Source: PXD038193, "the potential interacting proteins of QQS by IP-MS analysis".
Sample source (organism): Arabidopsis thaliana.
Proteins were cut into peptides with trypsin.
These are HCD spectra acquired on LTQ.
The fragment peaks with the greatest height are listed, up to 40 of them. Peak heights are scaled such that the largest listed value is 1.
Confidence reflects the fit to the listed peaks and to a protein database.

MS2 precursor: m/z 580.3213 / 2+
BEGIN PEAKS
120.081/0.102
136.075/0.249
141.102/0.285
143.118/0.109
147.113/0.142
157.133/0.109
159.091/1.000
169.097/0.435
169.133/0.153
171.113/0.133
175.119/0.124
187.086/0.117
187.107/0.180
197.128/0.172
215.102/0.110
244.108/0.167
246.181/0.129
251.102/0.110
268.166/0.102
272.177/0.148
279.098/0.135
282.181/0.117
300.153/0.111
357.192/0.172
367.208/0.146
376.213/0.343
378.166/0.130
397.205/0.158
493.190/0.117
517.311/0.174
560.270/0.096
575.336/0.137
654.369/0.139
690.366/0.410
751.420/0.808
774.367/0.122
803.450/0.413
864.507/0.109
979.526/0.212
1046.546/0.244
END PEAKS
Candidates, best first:
1) LGWIDESIVK [firm]
Modified residues: none | Calculated monoisotopic mass: 1158.6285 Da | Intensity explained: 35% | Measured neutral mass: 1158.628 Da
Peaks accounted for: 143.118 [a2], 147.113 [y1], 159.091 [W immonium], 171.113 [b2], 246.181 [y2], 357.192 [b3], 575.336 [y5], 690.366 [y6], 803.450 [y7], 1046.546 [y9]
Another precursor seems to contribute: VPALDYVDIPHTQIR/3 at m/z 579.65, with 175.119 [y1], 197.128 [b2], 268.166 [b3], 517.311 [y4], 654.369 [y5], 751.420 [y6], 864.507 [y7], 979.526 [y8]